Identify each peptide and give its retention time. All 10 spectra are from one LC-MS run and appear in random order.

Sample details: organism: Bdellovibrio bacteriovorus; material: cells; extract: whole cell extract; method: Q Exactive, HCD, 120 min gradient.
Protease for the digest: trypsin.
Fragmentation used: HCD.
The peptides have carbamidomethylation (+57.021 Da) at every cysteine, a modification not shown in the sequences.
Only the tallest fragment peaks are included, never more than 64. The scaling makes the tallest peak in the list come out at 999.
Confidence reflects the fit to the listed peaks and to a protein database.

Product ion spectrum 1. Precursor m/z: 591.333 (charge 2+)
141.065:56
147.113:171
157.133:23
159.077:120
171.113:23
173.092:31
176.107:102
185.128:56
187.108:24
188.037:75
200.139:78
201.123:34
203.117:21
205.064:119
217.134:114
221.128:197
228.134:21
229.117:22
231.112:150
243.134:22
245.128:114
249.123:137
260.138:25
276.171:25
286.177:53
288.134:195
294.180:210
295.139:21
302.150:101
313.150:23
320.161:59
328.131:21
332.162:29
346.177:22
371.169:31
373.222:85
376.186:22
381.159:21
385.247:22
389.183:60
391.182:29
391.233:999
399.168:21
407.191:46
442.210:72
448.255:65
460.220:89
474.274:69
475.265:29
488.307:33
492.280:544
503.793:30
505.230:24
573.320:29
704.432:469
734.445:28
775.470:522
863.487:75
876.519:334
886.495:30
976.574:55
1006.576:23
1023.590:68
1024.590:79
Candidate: GTFTALVTPFK, very high, 99%
Peaks accounted for:
y1 147.113
y2 294.180
y3 391.233
y4 492.280
y6 704.432
y7 775.470
y8 876.519
y9 1023.590
b2 159.077
b4 407.191
y2-H2O 276.171
y3-H2O 373.222
y4-H2O 474.274
b2-H2O 141.065
b3-H2O 288.134
b4-H2O 389.183
b5-H2O 460.220
internal AL-CO 157.133
internal TA 173.092
internal AL 185.128
internal VT 201.123
internal PF-CO 217.134
internal TF-CO 221.128
internal TF-H2O 231.112
internal PF 245.128
internal TF 249.123
internal TAL 286.177
internal FTA-H2O 302.150
internal FTA 320.161
internal TPF 346.177
internal TALV 385.247
y9 iso1 1024.590
Apparently also in the isolation window: GM[Oxidation]IEFVEVLK (2+), giving b2 205.064, y4 488.307, y6 734.445, y7 863.487, y8 976.574
Eluted at 118.9 min

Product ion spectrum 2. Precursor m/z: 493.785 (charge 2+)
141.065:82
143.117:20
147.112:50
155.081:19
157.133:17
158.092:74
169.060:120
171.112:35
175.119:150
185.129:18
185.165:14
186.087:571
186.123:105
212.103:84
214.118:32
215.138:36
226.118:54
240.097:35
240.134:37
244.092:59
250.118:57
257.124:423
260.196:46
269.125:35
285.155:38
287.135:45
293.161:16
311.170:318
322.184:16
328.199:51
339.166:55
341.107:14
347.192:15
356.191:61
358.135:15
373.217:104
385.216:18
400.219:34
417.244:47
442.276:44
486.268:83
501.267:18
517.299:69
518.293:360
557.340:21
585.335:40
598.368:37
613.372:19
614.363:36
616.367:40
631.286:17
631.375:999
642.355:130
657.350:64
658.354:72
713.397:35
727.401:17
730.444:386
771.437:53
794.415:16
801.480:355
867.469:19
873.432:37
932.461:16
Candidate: ANAVITLER, very high, 99%
Peaks accounted for:
y1 175.119
y3 417.244
y4 518.293
y5 631.375
y6 730.444
y7 801.480
b2 186.087
b3 257.124
b4 356.191
y2-NH3 287.135
y3-NH3 400.219
y4-NH3 501.267
b2-NH3 169.060
b3-NH3 240.097
b4-NH3 339.166
a2 158.092
a4 328.199
internal AV-CO 143.117
internal AV 171.112
internal IT 215.138
internal NAV 285.155
Eluted at 70.3 min

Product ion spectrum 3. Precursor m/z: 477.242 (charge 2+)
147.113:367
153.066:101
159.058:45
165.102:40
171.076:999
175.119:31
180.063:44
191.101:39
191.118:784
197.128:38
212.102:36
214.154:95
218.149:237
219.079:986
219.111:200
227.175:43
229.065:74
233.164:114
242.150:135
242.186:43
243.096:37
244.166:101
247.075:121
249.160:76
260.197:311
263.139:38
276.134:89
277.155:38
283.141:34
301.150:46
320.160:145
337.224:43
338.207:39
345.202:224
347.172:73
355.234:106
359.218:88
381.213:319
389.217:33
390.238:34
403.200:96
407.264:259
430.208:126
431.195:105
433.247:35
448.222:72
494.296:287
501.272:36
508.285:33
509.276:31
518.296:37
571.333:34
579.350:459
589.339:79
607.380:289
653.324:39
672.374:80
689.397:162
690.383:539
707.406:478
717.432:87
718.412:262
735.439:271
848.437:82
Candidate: DMQTAFLK, very high, 98%
Peaks accounted for:
y1 147.113
y2 260.197
y3 407.264
y5 579.350
y6 707.406
b2 247.075
y2-H2O 242.186
y3-NH3 390.238
y6-H2O 689.397
y6-NH3 690.383
y6-H2O++ 345.202
b2-H2O 229.065
a2 219.079
internal QTA-H2O 283.141
internal QTA 301.150
internal TAF 320.160
internal TAFL 433.247
internal QTAF 448.222
Apparently also in the isolation window: AFQILYAK (2+), giving y2 218.149, b2 219.111, b3 347.172, y3 381.213, y4 494.296, y5 607.380, y6 735.439
Eluted at 92.7 min

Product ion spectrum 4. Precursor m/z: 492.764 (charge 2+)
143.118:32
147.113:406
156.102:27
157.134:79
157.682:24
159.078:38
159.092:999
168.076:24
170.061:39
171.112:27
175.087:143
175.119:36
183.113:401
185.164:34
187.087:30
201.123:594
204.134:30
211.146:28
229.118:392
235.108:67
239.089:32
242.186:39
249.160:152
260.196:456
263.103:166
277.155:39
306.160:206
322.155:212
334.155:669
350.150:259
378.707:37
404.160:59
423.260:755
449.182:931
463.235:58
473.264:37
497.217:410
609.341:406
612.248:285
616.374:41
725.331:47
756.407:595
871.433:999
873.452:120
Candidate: IDFWYLK, very high, 99%
Peaks accounted for:
y1 147.113
y2 260.196
y3 423.260
y4 609.341
y5 756.407
y5++ 378.707
y6 871.433
b2 229.118
b5 725.331
y2-H2O 242.186
a2 201.123
internal DF-CO 235.108
internal YL-CO 249.160
internal DF 263.103
internal YL 277.155
internal FW-CO 306.160
internal WY-CO 322.155
internal FW 334.155
internal WY 350.150
internal DFW 449.182
internal WYL 463.235
internal FWY 497.217
internal DFWY 612.248
immonium W 159.092
Eluted at 125.4 min

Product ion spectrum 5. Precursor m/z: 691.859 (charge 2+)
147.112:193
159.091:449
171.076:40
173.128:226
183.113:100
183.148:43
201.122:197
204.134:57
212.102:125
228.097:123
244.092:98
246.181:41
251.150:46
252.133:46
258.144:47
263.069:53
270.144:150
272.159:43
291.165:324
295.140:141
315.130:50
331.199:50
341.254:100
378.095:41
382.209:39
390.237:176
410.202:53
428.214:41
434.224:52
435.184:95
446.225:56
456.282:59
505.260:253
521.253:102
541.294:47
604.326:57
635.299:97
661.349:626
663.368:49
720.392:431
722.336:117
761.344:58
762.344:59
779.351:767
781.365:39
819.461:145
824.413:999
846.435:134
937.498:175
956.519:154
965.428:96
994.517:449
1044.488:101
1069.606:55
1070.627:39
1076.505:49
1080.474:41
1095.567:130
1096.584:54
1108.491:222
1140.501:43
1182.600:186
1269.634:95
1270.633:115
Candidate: LSSTGIYGVDVSGK, very high, 99%
Peaks accounted for:
y1 147.112
y2 204.134
y3 291.165
y4 390.237
y5 505.260
y6 604.326
y7 661.349
y8 824.413
y9 937.498
y10 994.517
y11 1095.567
y12 1182.600
y13 1269.634
b2 201.122
b5 446.225
b2-H2O 183.113
b3-H2O 270.144
b5-H2O 428.214
b6-H2O 541.294
a2 173.128
internal TGI 272.159
internal YGVD 435.184
y13 iso1 1270.633
Apparently also in the isolation window: KLVDQFDM[Oxidation]DWGSNSGTEK (3+), giving b3 341.254, y4 434.224, b4 456.282, y5 521.253, y6 635.299, y8 779.351, b7 846.435, y9 965.428, b9 1108.491
Eluted at 89.4 min

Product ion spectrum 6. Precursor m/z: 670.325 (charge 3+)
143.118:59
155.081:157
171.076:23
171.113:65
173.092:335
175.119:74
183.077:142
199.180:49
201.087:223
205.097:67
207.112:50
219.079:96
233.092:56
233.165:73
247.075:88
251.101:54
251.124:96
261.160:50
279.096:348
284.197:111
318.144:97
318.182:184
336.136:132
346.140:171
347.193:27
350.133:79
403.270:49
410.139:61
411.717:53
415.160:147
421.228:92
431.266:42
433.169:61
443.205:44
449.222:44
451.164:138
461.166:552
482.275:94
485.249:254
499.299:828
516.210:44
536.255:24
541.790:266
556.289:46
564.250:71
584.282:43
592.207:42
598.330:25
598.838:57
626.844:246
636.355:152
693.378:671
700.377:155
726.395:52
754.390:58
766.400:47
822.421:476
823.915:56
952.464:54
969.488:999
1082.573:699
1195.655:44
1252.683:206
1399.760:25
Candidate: EAYDMFGIIFEGHPNLR, very high, 99%
Peaks accounted for:
y1 175.119
y4 499.299
y5 636.355
y6 693.378
y6++ 347.193
y7 822.421
y7++ 411.717
y8 969.488
y8++ 485.249
y9 1082.573
y9++ 541.790
y10 1195.655
y10++ 598.330
y11 1252.683
y11++ 626.844
y12++ 700.377
b2 201.087
y4-NH3 482.275
y8-NH3 952.464
b2-H2O 183.077
b3-H2O 346.140
b4-H2O 461.166
b5-H2O 592.207
a2 173.092
internal GI-CO 143.118
internal GI 171.113
internal FG 205.097
internal DM-CO 219.079
internal IF-CO 233.165
internal DM 247.075
internal YD-CO 251.101
internal IF 261.160
internal YD 279.096
internal GII 284.197
internal FGI 318.182
internal MFG 336.136
internal AYD 350.133
internal YDM 410.139
internal FGII 431.266
internal MFGI 449.222
internal DMFG 451.164
Eluted at 130.1 min

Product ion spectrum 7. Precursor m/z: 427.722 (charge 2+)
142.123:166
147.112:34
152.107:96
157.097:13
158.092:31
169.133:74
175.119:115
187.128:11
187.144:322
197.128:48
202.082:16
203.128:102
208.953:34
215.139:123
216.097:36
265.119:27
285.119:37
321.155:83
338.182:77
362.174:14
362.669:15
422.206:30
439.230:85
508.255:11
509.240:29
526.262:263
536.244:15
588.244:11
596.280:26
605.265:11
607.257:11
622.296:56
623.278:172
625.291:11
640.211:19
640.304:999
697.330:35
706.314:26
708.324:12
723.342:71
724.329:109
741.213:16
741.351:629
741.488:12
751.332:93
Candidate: LTNSTYR, very high, 99%
Peaks accounted for:
y1 175.119
y2 338.182
y3 439.230
y4 526.262
y5 640.304
y6 741.351
b2 215.139
y1-NH3 158.092
y2-NH3 321.155
y3-NH3 422.206
y4-H2O 508.255
y4-NH3 509.240
y5-H2O 622.296
y5-NH3 623.278
y6-H2O 723.342
y6-NH3 724.329
y6-H2O++ 362.174
y6-NH3++ 362.669
b2-H2O 197.128
a2 187.144
internal NS 202.082
internal TN 216.097
internal TY 265.119
Eluted at 36.1 min

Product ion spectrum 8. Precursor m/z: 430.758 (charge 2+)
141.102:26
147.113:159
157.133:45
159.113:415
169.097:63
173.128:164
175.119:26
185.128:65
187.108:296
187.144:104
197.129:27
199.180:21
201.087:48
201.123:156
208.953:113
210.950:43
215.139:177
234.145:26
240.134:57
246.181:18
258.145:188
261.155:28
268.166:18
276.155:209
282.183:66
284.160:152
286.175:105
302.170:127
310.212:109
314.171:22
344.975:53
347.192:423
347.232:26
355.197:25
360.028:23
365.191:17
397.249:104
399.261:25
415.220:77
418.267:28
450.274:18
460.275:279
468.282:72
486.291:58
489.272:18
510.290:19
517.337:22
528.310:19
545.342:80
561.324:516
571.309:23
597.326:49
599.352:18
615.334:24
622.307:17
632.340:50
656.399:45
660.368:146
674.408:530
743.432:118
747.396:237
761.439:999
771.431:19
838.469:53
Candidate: VSLTLAEK, very high, 99%
Peaks accounted for:
y1 147.113
y2 276.155
y3 347.192
y4 460.275
y5 561.324
y6 674.408
y7 761.439
b2 187.108
y2-H2O 258.145
y6-H2O 656.399
y7-H2O 743.432
b2-H2O 169.097
b3-H2O 282.183
a2 159.113
internal LA-CO 157.133
internal SL-CO 173.128
internal LA 185.128
internal LT-CO 187.144
internal LT-H2O 197.129
internal AE 201.087
internal SL 201.123
internal LT 215.139
internal TLA-H2O 268.166
internal SLT-H2O 284.160
internal TLA 286.175
internal SLT 302.170
internal LAE 314.171
internal LTLA 399.261
internal TLAE 415.220
Eluted at 68.3 min

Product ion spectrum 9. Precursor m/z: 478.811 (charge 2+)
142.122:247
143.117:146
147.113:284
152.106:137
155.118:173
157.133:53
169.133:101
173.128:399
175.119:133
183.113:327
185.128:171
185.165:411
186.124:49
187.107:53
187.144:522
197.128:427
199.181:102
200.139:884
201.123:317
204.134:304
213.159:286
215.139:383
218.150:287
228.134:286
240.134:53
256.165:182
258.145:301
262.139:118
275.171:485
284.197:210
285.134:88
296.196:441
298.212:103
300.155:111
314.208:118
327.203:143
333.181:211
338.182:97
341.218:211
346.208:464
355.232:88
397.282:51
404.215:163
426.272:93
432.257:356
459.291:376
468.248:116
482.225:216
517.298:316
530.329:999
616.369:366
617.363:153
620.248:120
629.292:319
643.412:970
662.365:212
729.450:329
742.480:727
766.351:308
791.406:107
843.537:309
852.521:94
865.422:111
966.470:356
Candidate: LTVIALAAGK, very high, 99%
Peaks accounted for:
y1 147.113
y2 204.134
y3 275.171
y4 346.208
y5 459.291
y6 530.329
y7 643.412
y8 742.480
b2 215.139
b3 314.208
y2-H2O 186.124
y2-NH3 187.107
y3-NH3 258.145
b2-H2O 197.128
b3-H2O 296.196
a2 187.144
internal IA-CO 157.133
internal IA 185.128
internal VI-CO 185.165
internal VI 213.159
internal ALA 256.165
internal VIA 284.197
internal IAL 298.212
internal ALAA 327.203
internal VIAL 397.282
Apparently also in the isolation window: ISGLVTVHFGYDK (3+), giving b2 201.123, y2 262.139, y4 482.225, y5 629.292, y6 766.351, y7 865.422, y8 966.470
Eluted at 94.2 min

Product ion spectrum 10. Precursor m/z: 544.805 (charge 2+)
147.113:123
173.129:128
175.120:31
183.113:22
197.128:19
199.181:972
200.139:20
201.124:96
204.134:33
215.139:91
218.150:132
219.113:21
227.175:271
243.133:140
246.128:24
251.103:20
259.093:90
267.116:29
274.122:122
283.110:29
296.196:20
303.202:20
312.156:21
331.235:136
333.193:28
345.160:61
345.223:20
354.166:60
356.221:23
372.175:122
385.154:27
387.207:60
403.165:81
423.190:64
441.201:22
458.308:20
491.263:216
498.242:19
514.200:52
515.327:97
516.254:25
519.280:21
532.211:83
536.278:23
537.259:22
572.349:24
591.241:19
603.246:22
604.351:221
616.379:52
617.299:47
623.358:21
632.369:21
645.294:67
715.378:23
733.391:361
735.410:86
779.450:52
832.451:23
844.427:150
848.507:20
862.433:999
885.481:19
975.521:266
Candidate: LLEELCLAK, very high, 99%
Peaks accounted for:
y1 147.113
y2 218.150
y3 331.235
y4 491.263
y5 604.351
y6 733.391
y7 862.433
y8 975.521
b2 227.175
b3 356.221
y2-H2O 200.139
y2-NH3 201.124
y6-H2O 715.378
y7-H2O 844.427
a2 199.181
internal LE-CO 215.139
internal LE 243.133
internal LC-CO 246.128
internal EE 259.093
internal LC 274.122
internal CLA 345.160
internal LEE-H2O 354.166
internal LEE 372.175
internal ELC-H2O 385.154
internal LCL 387.207
internal ELC 403.165
internal EELC 532.211
Eluted at 103.3 min